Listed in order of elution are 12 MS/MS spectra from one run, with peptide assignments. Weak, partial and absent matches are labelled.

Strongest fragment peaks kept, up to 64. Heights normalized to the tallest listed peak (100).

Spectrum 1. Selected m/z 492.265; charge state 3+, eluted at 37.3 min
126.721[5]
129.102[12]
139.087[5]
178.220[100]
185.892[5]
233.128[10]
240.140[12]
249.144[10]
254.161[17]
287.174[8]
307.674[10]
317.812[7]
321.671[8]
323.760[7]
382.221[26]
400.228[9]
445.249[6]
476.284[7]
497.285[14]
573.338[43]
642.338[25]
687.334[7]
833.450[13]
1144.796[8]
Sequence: RPQPYPYPSK(gg)K
Reliability: secure
Other possibilities: n/a
Annotation: 573.338 is y4; 382.221 is b3; 642.338 is b5; 254.161 is b2; 833.450 is y6; 129.102 is y1-H2O; 240.140 is b4^2; 287.174 is y4^2; 321.671 is b5^2; 476.284 is y3

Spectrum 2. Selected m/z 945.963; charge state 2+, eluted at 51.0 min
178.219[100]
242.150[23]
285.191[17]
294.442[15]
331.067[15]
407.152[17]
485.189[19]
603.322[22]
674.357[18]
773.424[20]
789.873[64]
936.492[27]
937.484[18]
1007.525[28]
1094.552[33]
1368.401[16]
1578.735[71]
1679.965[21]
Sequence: LGAAPEEESAYVAGEK(gg)R
Reliability: secure
Other possibilities: n/a
Annotation: 1578.735 is y13; 789.873 is y13^2; 1094.552 is y9; 1007.525 is y8; 936.492 is y7; 242.150 is b3; 603.322 is y4; 773.424 is y6; 485.189 is internal PEEE; 674.357 is y5

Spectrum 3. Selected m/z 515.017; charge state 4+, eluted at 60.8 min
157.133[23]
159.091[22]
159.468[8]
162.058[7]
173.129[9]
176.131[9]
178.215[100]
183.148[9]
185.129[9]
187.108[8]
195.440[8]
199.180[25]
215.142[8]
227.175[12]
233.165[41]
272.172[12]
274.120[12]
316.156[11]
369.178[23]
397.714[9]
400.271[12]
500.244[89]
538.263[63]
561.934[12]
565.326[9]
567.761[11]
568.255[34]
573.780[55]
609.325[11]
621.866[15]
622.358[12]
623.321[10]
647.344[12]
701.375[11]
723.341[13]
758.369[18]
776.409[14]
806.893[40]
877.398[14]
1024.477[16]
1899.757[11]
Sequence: FILAPAK(gg)QEDEWDKPR
Reliability: probable
Other possibilities: n/a
Annotation: 538.263 is y12^3; 233.165 is a2; 806.893 is y12^2; 159.091 is immonium W; 758.369 is y11^2; 272.172 is y2; 400.271 is y3; 701.375 is y5

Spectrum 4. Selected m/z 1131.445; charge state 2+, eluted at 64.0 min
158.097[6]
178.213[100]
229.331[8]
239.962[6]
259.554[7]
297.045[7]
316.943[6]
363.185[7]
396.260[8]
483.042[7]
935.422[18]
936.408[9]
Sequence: FMC(cam)NLDC(cam)QEEPDSC(cam)ISEK
Reliability: uncertain
Other possibilities: n/a
Annotation: 935.422 is y8; 363.185 is y3

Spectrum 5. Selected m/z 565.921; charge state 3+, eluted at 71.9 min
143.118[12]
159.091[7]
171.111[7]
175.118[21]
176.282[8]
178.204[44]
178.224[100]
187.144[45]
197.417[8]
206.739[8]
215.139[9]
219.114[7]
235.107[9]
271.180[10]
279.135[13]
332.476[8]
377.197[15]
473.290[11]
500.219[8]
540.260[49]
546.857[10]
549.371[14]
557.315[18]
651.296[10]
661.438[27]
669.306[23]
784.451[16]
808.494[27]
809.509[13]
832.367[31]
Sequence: FAQPGSFEYEYAMR
Reliability: probable
Other possibilities: n/a
Annotation: 540.260 is y4; 832.367 is y6; 669.306 is y5; 175.118 is y1; 377.197 is y3; 651.296 is y5-H2O; 219.114 is b2

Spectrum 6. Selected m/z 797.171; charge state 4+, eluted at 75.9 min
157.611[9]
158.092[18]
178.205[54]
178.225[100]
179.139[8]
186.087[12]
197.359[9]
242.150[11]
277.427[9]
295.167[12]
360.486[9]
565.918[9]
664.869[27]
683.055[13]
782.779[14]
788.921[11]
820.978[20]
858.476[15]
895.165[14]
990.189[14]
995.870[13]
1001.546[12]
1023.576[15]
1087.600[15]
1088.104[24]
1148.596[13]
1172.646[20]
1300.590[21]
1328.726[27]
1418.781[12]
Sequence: NAGNEQDLGIQYK(gg)ALKPEVDKLNIMAAK
Reliability: favoured
Other possibilities: NAGNEQDLGIQYKALK(gg)PEVDKLNIMAAK - outside chance
Too few site-determining ions to place the modification firmly.
Annotation (first sequence): 664.869 is y12^2; 1328.726 is y12; 1088.104 is y18^2+i; 1172.646 is y20^2; 820.978 is y15^2; 158.092 is a2; 1087.600 is y18^2; 1023.576 is y17^2; 990.189 is b26^3; 186.087 is b2

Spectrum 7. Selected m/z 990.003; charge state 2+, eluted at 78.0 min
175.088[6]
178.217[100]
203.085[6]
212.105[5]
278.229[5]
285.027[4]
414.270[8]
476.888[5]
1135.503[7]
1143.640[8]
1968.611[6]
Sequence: AMVEYEIDLQK(gg)MPLGK
Reliability: uncertain
Other possibilities: n/a
Annotation: 414.270 is y4; 1143.640 is y9; 175.088 is a2; 203.085 is b2

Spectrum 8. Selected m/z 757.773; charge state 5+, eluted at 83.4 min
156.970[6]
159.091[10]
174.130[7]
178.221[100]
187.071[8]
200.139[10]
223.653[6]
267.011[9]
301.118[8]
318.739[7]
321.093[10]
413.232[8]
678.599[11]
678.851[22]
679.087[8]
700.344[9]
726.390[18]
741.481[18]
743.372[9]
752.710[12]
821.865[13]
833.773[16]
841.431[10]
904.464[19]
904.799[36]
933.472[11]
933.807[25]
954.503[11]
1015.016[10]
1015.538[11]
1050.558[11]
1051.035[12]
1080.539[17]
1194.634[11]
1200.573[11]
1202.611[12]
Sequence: GENINIC(cam)WSPDGQTIAVGNKDDVVTFIDAK(gg)THR
Reliability: probable
Other possibilities: n/a
Annotation: 904.799 is y24^3+i; 933.807 is y25^3+i; 904.464 is y24^3; 726.390 is y5; 833.773 is y22^3; 1202.611 is y9; 1050.558 is y18^2; 954.503 is y7; 933.472 is y25^3; 841.431 is y6; 1015.016 is y17^2; 159.091 is immonium W; 413.232 is y3; 187.071 is b2; 301.118 is b3

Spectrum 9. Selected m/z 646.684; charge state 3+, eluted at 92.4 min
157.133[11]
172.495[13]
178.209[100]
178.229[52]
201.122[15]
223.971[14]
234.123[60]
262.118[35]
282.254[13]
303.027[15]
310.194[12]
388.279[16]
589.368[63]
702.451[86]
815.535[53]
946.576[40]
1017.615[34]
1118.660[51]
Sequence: NFTTEQVTAMLLSK(gg)LK
Reliability: probable
Other possibilities: n/a
Annotation: 702.451 is y5; 589.368 is y4; 234.123 is a2; 815.535 is y6; 1118.660 is y9; 946.576 is y7; 262.118 is b2; 1017.615 is y8; 201.122 is internal VT

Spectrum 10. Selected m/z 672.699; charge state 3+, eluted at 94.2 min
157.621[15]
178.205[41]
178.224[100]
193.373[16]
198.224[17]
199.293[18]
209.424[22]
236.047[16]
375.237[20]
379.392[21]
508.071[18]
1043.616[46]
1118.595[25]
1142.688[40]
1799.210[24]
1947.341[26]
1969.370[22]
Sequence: EEAISNMVVALK(gg)ELSIR
Reliability: uncertain
Other possibilities: n/a
Annotation: 1043.616 is y8; 1142.688 is y9; 375.237 is y3

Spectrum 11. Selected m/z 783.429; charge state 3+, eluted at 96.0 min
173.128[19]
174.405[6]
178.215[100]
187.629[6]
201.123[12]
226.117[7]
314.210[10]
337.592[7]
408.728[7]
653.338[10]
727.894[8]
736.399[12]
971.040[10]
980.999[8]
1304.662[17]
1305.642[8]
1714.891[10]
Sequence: SLLEVK(gg)LFPQETLFLEAKE
Reliability: uncertain
Other possibilities: n/a
Annotation: 173.128 is a2; 1304.662 is y11; 201.123 is b2; 736.399 is y6; 314.210 is b3

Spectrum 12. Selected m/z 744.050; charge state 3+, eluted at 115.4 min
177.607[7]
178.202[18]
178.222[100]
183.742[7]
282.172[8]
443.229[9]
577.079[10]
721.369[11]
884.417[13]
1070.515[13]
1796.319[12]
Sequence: TALM(ox)SLFGIPLWYFSQSPR
Reliability: uncertain
Other possibilities: n/a
Annotation: 884.417 is y7; 1070.515 is y8; 721.369 is y6

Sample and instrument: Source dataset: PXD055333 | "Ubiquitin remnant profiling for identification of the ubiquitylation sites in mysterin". Origin (species): Homo sapiens. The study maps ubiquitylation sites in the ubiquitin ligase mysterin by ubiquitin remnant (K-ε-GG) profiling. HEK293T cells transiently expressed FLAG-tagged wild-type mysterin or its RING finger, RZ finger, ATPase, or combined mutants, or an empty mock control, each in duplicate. Sample conditions: strain: HEK293T; material: cells; genotype: mysterin RING finger and ATPase mutant (H4014N/K2426A/K2775A) overexpression; extract: K-ε-GG ubiquitin remnant peptide enrichment. Cleaved with trypsin. Setup: Orbitrap Fusion Lumos, HCD.